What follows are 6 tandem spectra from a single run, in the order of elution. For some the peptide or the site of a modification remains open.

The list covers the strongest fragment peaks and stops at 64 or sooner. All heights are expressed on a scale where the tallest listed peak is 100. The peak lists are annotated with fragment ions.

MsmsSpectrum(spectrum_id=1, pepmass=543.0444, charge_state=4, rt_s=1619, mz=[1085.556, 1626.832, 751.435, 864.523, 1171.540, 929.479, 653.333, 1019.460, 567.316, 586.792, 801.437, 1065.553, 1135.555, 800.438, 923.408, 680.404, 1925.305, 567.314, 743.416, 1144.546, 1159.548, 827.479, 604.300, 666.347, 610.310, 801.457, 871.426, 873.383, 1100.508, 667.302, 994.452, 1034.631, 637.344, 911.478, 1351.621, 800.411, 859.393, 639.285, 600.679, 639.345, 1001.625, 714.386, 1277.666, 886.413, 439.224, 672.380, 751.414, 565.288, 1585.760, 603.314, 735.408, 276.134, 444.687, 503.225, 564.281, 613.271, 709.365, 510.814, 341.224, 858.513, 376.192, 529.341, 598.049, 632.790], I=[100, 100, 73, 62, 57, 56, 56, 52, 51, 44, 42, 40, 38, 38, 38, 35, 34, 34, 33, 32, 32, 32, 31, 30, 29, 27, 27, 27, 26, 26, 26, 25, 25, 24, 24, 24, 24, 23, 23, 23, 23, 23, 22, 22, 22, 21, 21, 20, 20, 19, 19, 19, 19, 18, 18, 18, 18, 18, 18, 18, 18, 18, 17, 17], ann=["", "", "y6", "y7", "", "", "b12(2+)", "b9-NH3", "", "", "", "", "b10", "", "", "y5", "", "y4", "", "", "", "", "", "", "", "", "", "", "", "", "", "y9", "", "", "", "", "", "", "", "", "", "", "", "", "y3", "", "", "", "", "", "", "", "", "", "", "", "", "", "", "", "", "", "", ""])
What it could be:
1) IEQHGNNKDVAVIAIKEYK [good]
PTMs: none | Molecular formula: C96H157N27O30 | Explained intensity: 20% | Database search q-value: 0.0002 | Protein match: Outer membrane lipoprotein carrier protein LolA (D1631_10595, A0A3M7LB71) | Measured neutral mass: 2168.148 Da

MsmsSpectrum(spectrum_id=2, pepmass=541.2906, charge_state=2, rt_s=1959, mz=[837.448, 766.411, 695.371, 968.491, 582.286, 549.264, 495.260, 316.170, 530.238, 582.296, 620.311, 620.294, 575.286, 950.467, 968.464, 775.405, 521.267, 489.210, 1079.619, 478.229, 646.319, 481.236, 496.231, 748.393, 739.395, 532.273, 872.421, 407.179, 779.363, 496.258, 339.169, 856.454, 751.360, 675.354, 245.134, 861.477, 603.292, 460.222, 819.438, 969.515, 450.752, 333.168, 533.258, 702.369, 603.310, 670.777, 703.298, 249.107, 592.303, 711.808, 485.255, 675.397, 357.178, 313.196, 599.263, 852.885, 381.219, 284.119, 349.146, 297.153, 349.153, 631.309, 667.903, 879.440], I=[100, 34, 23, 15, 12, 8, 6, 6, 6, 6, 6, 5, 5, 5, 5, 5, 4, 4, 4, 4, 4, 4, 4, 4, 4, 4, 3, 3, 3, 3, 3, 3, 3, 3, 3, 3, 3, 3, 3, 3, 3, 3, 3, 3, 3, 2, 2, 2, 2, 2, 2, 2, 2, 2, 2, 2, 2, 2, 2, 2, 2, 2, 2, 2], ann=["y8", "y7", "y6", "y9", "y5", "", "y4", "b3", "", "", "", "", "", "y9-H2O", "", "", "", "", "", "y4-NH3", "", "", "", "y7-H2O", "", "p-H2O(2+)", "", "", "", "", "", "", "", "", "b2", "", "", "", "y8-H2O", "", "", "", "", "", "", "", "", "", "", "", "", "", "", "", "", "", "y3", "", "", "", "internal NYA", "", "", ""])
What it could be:
1) IMAALSNYAK [firm]
PTMs: none | Molecular formula: C48H80N12O14S | Explained intensity: 57% | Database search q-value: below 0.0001 | Protein match: Insulinase family protein (D1632_00705, A0A3M7LG34) | Measured neutral mass: 1080.567 Da

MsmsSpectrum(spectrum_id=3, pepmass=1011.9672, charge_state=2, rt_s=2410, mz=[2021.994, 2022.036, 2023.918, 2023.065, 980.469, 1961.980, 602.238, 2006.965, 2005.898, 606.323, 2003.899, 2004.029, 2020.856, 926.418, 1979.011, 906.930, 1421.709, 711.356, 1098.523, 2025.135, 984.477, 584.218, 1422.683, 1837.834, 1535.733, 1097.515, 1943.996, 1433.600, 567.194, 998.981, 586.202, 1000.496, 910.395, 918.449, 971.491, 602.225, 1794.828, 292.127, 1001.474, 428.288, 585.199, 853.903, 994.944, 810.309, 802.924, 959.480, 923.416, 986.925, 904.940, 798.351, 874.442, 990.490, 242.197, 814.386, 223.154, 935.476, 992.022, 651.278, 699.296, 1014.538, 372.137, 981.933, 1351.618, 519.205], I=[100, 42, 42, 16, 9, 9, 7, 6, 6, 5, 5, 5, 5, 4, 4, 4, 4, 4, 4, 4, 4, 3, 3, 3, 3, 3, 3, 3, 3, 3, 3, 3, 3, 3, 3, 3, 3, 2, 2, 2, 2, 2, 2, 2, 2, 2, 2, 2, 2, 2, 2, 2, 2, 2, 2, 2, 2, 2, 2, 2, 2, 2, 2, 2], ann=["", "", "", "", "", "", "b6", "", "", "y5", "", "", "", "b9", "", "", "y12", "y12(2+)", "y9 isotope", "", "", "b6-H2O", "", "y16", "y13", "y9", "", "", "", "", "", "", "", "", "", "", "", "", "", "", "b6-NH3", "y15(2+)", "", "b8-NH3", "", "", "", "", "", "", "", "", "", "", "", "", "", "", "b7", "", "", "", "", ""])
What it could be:
1) GQMGNNPQVNM[+15.9949]MVSQMLK [tentative]
2) GQMGNNPQVNMM[+15.9949]VSQMLK [tentative]
Measured neutral mass: 2021.920 Da

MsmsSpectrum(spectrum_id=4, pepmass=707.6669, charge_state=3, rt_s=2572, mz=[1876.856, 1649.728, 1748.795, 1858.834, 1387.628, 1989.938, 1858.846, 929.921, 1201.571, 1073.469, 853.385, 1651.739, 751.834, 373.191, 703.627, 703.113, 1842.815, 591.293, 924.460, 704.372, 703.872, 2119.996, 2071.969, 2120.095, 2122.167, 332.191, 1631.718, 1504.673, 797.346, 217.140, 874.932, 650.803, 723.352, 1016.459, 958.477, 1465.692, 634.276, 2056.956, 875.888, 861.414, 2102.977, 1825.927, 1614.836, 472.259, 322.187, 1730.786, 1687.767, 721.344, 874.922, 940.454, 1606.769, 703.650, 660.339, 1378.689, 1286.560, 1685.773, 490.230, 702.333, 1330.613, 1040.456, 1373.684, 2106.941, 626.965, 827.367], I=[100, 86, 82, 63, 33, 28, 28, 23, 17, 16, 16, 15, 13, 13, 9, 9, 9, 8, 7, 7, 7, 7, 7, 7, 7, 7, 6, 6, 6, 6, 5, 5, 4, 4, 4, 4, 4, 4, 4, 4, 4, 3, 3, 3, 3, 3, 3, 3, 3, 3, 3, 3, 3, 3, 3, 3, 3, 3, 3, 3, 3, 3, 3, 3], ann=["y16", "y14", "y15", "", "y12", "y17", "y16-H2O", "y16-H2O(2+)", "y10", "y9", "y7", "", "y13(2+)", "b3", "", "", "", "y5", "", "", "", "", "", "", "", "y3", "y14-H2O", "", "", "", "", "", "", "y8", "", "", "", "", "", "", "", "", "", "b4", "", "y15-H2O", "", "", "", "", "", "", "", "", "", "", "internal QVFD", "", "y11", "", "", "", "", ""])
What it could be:
1) MIQVFDGEKGYFDQMGQK [firm]
PTMs: none | Molecular formula: C94H141N23O29S2 | Explained intensity: 64% | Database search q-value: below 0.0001 | Measured neutral mass: 2119.979 Da

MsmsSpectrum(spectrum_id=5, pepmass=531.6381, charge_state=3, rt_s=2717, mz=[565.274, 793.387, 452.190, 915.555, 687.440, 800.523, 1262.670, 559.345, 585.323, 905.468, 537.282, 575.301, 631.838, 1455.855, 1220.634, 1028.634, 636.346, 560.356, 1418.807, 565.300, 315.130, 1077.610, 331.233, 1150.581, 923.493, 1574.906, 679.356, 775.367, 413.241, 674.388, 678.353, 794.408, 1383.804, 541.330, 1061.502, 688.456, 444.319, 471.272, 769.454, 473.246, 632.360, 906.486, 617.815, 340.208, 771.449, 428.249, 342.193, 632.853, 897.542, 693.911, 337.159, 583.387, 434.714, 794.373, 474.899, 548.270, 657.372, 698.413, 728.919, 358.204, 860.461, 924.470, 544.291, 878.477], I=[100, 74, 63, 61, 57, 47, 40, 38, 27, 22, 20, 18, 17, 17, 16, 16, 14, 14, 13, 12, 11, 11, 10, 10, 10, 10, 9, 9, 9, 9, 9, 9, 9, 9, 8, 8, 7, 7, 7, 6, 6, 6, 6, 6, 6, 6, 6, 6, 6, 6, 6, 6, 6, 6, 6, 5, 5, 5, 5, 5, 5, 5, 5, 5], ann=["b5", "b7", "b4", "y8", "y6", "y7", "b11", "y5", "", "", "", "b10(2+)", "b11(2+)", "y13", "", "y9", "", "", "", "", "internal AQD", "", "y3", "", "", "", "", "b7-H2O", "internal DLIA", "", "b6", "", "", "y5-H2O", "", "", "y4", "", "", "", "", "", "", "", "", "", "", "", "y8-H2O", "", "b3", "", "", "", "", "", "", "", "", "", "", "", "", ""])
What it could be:
1) HAQDIIDLKDLIAK [firm]
PTMs: none | Molecular formula: C71H121N19O22 | Explained intensity: 63% | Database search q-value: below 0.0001 | Protein match: Pyruvate kinase (pyk, A0A3M7L7T1) | Measured neutral mass: 1591.892 Da

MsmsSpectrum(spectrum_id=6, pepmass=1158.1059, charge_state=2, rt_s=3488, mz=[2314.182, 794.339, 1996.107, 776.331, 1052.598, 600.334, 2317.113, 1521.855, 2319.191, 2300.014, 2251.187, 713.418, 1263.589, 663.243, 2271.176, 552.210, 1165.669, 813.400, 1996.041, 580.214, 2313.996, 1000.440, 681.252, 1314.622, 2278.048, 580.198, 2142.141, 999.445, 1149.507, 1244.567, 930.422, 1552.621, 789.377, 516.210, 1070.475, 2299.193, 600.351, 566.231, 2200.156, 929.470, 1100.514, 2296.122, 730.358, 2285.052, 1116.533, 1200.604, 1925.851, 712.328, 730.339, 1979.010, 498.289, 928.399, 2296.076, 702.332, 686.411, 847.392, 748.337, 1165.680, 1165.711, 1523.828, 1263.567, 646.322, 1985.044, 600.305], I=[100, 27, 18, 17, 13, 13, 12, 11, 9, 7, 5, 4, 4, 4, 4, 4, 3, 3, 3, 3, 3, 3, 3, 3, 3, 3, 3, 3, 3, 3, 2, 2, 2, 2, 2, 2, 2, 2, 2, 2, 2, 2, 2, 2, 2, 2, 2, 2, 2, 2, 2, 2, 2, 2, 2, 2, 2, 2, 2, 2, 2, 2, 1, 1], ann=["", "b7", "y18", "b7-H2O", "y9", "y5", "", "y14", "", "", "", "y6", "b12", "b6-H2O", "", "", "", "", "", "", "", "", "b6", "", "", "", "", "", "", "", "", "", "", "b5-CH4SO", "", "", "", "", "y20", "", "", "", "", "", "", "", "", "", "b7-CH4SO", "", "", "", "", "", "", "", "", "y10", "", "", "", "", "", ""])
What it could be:
1) DGM[+15.9949]PYTLPTSALPLELPQVEK [good]
PTMs: oxidation on M3 | Molecular formula: C104H167N23O34S | Explained intensity: 34% | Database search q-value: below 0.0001 | Protein match: Leucine--tRNA ligase (leuS, A0A3M7TJ54) | Measured neutral mass: 2314.197 Da

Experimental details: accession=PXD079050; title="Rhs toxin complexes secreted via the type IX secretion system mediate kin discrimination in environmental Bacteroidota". In terms of species, the sample is from Chryseobacterium nematophagum. Recorded for this sample: material: culture supernatant (secreted proteins); time: overnight culture; extract: TCA precipitation. The proteins were cleaved with trypsin. Mass spectrometer used: timsTOF HT.